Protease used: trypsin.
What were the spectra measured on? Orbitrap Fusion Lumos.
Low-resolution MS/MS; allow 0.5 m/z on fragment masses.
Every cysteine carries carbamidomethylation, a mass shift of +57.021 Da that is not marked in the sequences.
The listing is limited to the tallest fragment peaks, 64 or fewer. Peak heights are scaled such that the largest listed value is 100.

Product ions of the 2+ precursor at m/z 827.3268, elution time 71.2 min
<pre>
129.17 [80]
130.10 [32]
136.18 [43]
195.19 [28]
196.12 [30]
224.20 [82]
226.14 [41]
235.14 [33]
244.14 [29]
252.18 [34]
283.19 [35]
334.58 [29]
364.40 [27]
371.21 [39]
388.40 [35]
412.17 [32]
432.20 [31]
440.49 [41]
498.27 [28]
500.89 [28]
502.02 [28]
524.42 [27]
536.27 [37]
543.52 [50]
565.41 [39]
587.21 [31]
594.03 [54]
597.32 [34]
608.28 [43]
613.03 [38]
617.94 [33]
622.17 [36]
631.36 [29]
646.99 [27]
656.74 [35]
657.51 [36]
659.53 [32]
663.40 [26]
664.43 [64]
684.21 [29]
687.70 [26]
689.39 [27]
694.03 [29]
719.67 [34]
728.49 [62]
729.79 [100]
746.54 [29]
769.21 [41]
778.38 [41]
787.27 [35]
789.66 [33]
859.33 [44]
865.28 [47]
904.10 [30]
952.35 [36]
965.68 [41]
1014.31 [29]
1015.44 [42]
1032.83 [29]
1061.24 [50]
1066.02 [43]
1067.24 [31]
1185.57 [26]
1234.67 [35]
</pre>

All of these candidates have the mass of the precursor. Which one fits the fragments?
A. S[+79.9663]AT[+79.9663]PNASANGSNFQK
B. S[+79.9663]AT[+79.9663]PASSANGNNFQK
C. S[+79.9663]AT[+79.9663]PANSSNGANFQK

C, that is, S[+79.9663]AT[+79.9663]PANSSNGANFQK. The b and y ions that match come to 7 for A, 4 for B and 9 for C.

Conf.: firm
Fragment annotation: 129.17 [y(1)-18]; 664.43 [y(6)]; 865.28 [y(8)]; 536.27 [y(4)]; 952.35 [y(9)]; 1234.67 [y(12)]; 617.94 [y(12)^2]; 684.21 [b(6)-18]